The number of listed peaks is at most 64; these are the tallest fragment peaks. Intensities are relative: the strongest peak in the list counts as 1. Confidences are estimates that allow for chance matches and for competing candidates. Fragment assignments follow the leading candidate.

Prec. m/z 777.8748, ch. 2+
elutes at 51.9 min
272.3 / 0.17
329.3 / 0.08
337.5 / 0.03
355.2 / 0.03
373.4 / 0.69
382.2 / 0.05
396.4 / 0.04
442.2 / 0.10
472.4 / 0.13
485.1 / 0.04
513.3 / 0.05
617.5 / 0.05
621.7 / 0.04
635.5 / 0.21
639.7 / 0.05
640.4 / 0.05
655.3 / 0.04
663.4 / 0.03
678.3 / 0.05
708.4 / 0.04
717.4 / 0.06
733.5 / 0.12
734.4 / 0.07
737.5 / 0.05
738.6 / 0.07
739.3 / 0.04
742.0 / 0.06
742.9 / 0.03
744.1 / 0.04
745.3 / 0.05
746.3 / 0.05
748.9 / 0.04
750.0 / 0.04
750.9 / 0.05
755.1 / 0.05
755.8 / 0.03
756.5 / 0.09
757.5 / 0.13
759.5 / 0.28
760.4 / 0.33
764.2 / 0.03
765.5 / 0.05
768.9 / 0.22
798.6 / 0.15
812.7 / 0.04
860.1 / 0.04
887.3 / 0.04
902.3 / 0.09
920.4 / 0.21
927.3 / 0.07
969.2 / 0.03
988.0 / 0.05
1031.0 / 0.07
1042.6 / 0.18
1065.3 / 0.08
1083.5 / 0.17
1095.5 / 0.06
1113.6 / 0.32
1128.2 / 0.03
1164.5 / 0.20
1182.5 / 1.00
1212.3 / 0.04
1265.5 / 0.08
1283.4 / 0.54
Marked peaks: y2 at 272.3; y3 at 373.4; y4 at 472.4; y5 at 635.5; y6 at 798.6; y8 at 1042.6; y9 at 1113.6; y11++ at 663.4; b5 at 442.2; b6 at 513.3; b8 at 757.5; b9 at 920.4; b10 at 1083.5; b11 at 1182.5; b12 at 1283.4; y3-H2O at 355.2; y5-H2O at 617.5; y9-H2O at 1095.5; b8-H2O at 739.3; b9-H2O at 902.3; b11-H2O at 1164.5; b12-H2O at 1265.5; precursor-H2O++ at 768.9
Match: GGDLVADEYYVTPR (0.99)
Formula: C69H103N17O24 | Measured neutral mass: 1553.735 Da | Order taken from the database: G1-D3, L4-V5, D7-E8, P13-R14

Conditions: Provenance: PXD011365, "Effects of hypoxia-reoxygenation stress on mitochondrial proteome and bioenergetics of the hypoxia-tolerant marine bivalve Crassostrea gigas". Organism(s): Magallana gigas. Sample details: material: gill mitochondria. The protease used was trypsin. Fragmentation method: CID. Expect fragment mass errors of up to 0.5 m/z.